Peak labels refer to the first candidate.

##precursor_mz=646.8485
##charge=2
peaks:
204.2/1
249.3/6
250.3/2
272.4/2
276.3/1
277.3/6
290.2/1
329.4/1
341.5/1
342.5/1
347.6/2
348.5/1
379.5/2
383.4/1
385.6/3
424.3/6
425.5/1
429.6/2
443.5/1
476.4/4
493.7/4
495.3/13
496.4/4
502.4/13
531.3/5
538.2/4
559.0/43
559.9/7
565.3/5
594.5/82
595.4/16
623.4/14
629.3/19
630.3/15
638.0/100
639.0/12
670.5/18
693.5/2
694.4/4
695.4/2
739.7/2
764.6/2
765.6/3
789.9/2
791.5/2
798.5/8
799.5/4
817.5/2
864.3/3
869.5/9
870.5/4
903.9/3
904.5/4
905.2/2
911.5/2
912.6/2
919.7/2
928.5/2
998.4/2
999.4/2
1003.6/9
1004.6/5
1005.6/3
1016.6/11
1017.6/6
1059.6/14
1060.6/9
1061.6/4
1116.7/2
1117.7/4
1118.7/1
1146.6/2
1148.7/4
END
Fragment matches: {"249.3": "a2", "277.3": "b2", "290.2": "y3", "424.3": "b3", "476.4": "y5", "495.3": "b4", "496.4": "b4 M+1", "502.4": "b9^2", "559.0": "b10^2", "594.5": "b11^2", "623.4": "b5", "638.0": "precursor-H2O^2", "670.5": "y7", "798.5": "y8", "817.5": "b7", "869.5": "y9", "870.5": "y9 M+1", "904.5": "b8", "1003.6": "b9", "1004.6": "b9 M+1", "1016.6": "y10", "1017.6": "y10 M+1", "1116.7": "b10"}
First choice: M[Dioxidation]IFAKPPSVLAS
ID confidence: 0.90
Modified residues: dioxidation on M1; Chemical formula: C59H97N13O17S; Calculated mass: 1291.6846 Da; Precursor mass error: -1.7 ppm; Bond coverage: 9 of 11; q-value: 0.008; From protein: Uncharacterized PIN and TRAM-domain containing protein slr1972 (slr1972, P74117); Position in protein: 348-359; Protein's organism: Synechocystis sp.; Residues the ladder does not order: M1-I2

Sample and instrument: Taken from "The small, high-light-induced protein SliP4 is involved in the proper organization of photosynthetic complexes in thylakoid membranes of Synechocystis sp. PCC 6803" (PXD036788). Sample: Synechocystis sp. PCC 6803. Protease for the digest: trypsin. Spectrometer: LTQ Orbitrap Velos. MS2 resolution: low (0.5 m/z tolerance).